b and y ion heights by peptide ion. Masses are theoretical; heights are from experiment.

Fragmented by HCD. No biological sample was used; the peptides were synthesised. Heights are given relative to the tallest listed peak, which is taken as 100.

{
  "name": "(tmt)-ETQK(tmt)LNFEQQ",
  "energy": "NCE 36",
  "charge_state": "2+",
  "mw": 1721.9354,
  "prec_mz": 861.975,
  "mzs": [147.076, 275.135, 359.213, 460.260, 529.834, 586.856, 588.319, 660.390, 724.911, 788.940, 945.577, 1058.661, 1135.631, 1172.704, 1263.689, 1319.772, 1364.737, 1448.815],
  "intensities": [13.0, 6.0, 37.0, 17.0, 29.0, 100.0, 23.0, 46.0, 100.0, 48.0, 21.0, 9.0, 14.0, 21.0, 7.0, 7.0, 10.0, 9.0],
  "ion": ["y1", "y2", "b1", "b2", "b5^2", "b6^2", "b3", "b7^2", "b8^2", "b9^2", "b4", "b5", "y7", "b6", "y8", "b7", "y9", "b8"]
}

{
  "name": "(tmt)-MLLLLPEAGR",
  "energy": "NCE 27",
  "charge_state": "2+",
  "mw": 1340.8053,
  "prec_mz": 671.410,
  "mzs": [175.119, 232.140, 303.178, 361.211, 474.295, 529.273, 587.379, 642.357, 700.463, 755.441, 813.547, 868.525, 981.609, 1039.642, 1167.701],
  "intensities": [19.0, 2.0, 100.0, 59.0, 46.0, 38.0, 43.0, 24.0, 44.0, 28.0, 51.0, 21.0, 23.0, 20.0, 3.0],
  "ion": ["y1", "y2", "y3", "b1", "b2", "y5", "b3", "y6", "b4", "y7", "b5", "y8", "y9", "b7", "b9"]
}

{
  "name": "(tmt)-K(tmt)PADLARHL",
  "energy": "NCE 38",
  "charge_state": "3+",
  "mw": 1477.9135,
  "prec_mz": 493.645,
  "mzs": [132.102, 269.161, 294.218, 342.744, 378.263, 425.262, 435.776, 446.754, 492.318, 496.299, 527.837, 587.428, 605.887, 609.383, 724.410, 795.447, 870.545, 892.500],
  "intensities": [2.0, 40.0, 65.0, 3.0, 7.0, 3.0, 100.0, 7.0, 28.0, 14.0, 33.0, 15.0, 33.0, 48.0, 8.0, 7.0, 3.0, 55.0],
  "ion": ["y1", "y2", "b1^2", "b2^2", "b3^2", "y3", "b4^2", "y8^2", "b5^2", "y4", "b6^2", "b1", "b7^2", "y5", "y6", "y7", "b4", "y8"]
}

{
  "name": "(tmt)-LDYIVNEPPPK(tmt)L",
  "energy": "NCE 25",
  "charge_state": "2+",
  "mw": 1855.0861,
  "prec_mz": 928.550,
  "mzs": [343.254, 458.281, 586.413, 621.345, 683.465, 734.429, 780.518, 833.497, 863.003, 909.561, 947.540, 1023.604, 1076.583, 1122.672, 1173.635, 1235.756, 1398.819],
  "intensities": [7.0, 20.0, 5.0, 9.0, 14.0, 22.0, 100.0, 18.0, 19.0, 7.0, 12.0, 12.0, 62.0, 10.0, 5.0, 3.0, 4.0],
  "ion": ["b1", "b2", "y3", "b3", "y4", "b4", "y5", "b5", "b11^2", "y6", "b6", "y7", "b7", "y8", "b8", "y9", "y10"]
}

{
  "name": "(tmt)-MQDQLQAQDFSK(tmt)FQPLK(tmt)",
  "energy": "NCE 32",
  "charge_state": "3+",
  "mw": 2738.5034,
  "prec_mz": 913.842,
  "mzs": [361.211, 376.276, 489.269, 489.360, 586.413, 604.296, 609.902, 653.418, 714.471, 726.953, 732.355, 784.466, 845.439, 848.495, 861.540, 884.014, 939.993, 948.043, 973.497, 1004.585, 1013.527, 1044.535, 1068.615, 1077.556, 1126.128, 1172.593, 1182.625, 1190.157, 1218.797, 1287.620, 1305.829, 1434.688, 1452.898, 1521.720, 1567.925, 1695.983, 1767.021],
  "intensities": [24.0, 48.0, 16.0, 8.0, 100.0, 80.0, 7.0, 9.0, 15.0, 47.0, 40.0, 7.0, 30.0, 7.0, 20.0, 11.0, 18.0, 9.0, 30.0, 7.0, 15.0, 14.0, 16.0, 26.0, 5.0, 9.0, 9.0, 6.0, 5.0, 28.0, 5.0, 5.0, 4.0, 4.0, 5.0, 2.0, 4.0],
  "ion": ["b1", "y1", "b2", "y2", "y3", "b3", "y6^2", "y7^2", "y4", "y8^2", "b4", "y9^2", "b5", "y10^2", "y5", "y11^2", "b12^2", "y12^2", "b6", "y13^2", "b13^2", "b7", "y14^2", "b14^2", "y15^2", "b8", "b16^2", "y16^2", "y6", "b9", "y7", "b10", "y8", "b11", "y9", "y10", "y11"]
}

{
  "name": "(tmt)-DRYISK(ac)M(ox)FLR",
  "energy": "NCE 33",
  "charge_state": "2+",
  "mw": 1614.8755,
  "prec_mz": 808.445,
  "mzs": [175.119, 288.203, 345.197, 435.271, 501.298, 517.795, 591.313, 636.350, 664.847, 721.389, 777.446, 864.478, 1034.583],
  "intensities": [100.0, 15.0, 34.0, 19.0, 25.0, 11.0, 7.0, 49.0, 5.0, 13.0, 28.0, 8.0, 10.0],
  "ion": ["y1", "y2", "b1", "y3", "b2", "b6^2", "b7^2", "y9^2", "b8^2", "b9^2", "b4", "b5", "b6"]
}

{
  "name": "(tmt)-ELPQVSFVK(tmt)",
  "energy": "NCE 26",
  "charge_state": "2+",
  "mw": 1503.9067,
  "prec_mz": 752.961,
  "mzs": [359.213, 376.276, 472.297, 475.344, 517.316, 573.858, 622.413, 697.408, 709.445, 796.477, 808.513, 883.509, 1033.624, 1129.646, 1146.708],
  "intensities": [28.0, 23.0, 100.0, 13.0, 5.0, 14.0, 7.0, 4.0, 26.0, 22.0, 5.0, 5.0, 99.0, 8.0, 24.0],
  "ion": ["b1", "y1", "b2", "y2", "y7^2", "y8^2", "y3", "b4", "y4", "b5", "y5", "b6", "y7", "b8", "y8"]
}

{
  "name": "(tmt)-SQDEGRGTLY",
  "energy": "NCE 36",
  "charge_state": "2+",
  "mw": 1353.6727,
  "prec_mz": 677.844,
  "mzs": [182.081, 295.165, 317.202, 445.261, 451.730, 480.241, 530.765, 560.288, 587.307, 609.336, 666.357, 689.330, 746.352, 795.400, 910.427, 1038.485, 1060.522],
  "intensities": [12.0, 11.0, 16.0, 13.0, 25.0, 5.0, 15.0, 100.0, 18.0, 2.0, 38.0, 40.0, 17.0, 76.0, 10.0, 11.0, 2.0],
  "ion": ["y1", "y2", "b1", "b2", "b6^2", "b7^2", "b8^2", "b3", "b9^2", "y5", "y6", "b4", "b5", "y7", "y8", "y9", "b8"]
}

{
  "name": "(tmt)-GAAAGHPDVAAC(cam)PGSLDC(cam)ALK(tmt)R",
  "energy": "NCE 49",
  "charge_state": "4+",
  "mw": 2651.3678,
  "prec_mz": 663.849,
  "mzs": [175.119, 287.192, 347.695, 358.229, 396.222, 429.266, 438.768, 453.735, 500.303, 503.269, 532.377, 538.788, 557.324, 624.850, 673.377, 694.383, 716.498, 831.417, 876.529, 991.556, 1104.640, 1248.693, 1345.746],
  "intensities": [20.0, 13.0, 10.0, 39.0, 1.0, 68.0, 8.0, 19.0, 70.0, 2.0, 1.0, 2.0, 100.0, 1.0, 3.0, 10.0, 2.0, 1.0, 9.0, 3.0, 2.0, 2.0, 4.0],
  "ion": ["y1", "b1", "b6^2", "b2", "b7^2", "b3", "y5^2", "b8^2", "b4", "b9^2", "y2", "b10^2", "b5", "y9^2", "y10^2", "b6", "y4", "b16^2", "y5", "y6", "y7", "y9", "y10"]
}

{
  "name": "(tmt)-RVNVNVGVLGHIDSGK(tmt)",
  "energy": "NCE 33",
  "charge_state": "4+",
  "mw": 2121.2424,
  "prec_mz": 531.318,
  "mzs": [376.276, 406.751, 433.297, 443.253, 456.285, 458.944, 471.764, 484.796, 496.638, 520.329, 528.306, 534.330, 534.981, 563.991, 577.840, 579.667, 590.872, 599.383, 606.351, 619.383, 635.356, 687.912, 748.440, 968.584, 1067.652, 1237.758],
  "intensities": [12.5, 3.4, 11.4, 6.8, 3.4, 38.6, 2.3, 15.9, 5.7, 44.3, 5.7, 36.4, 34.1, 2.3, 1.1, 2.3, 22.7, 2.3, 3.4, 100.0, 69.3, 13.6, 17.0, 1.1, 1.1, 2.3],
  "ion": ["y1", "b5^2", "y2", "y6^2", "b6^2", "b11^3", "y7^2", "b7^2", "b12^3", "y3", "y8^2", "b8^2", "b13^3", "b14^3", "y9^2", "y15^3", "b9^2", "b3", "y10^2", "b10^2", "y4", "b11^2", "y5", "b7", "b8", "b10"]
}

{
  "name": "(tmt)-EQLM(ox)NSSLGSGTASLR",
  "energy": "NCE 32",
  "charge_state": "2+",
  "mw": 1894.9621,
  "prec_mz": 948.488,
  "mzs": [175.119, 359.213, 487.271, 600.355, 604.341, 748.395, 861.479, 1035.543, 1149.586],
  "intensities": [66.7, 100.0, 100.0, 66.7, 16.7, 33.3, 33.3, 33.3, 33.3],
  "ion": ["y1", "b1", "b2", "b3", "y6", "y8", "y9", "y11", "y12"]
}

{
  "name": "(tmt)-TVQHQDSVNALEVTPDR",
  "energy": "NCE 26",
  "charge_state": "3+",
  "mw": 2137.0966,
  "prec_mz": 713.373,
  "mzs": [175.119, 290.146, 331.218, 348.206, 387.199, 412.235, 430.286, 469.748, 488.246, 513.264, 558.345, 562.799, 587.315, 619.820, 655.339, 695.404, 711.881, 716.357, 776.402, 790.887, 823.462, 829.441, 900.479, 938.489, 1014.521, 1025.521, 1113.590, 1124.590, 1200.622, 1315.649],
  "intensities": [49.0, 3.0, 13.0, 28.0, 23.0, 56.0, 24.0, 92.0, 24.0, 53.0, 100.0, 12.0, 40.0, 59.0, 54.0, 51.0, 7.0, 56.0, 11.0, 3.0, 7.0, 51.0, 36.0, 8.0, 73.0, 14.0, 17.0, 6.0, 22.0, 30.0],
  "ion": ["y1", "y2", "b1", "b4^2", "y3", "b5^2", "b2", "b6^2", "y4", "b7^2", "b3", "b8^2", "y5", "b9^2", "b10^2", "b4", "b11^2", "y6", "b12^2", "y14^2", "b5", "y7", "y8", "b6", "y9", "b7", "y10", "b8", "y11", "y12"]
}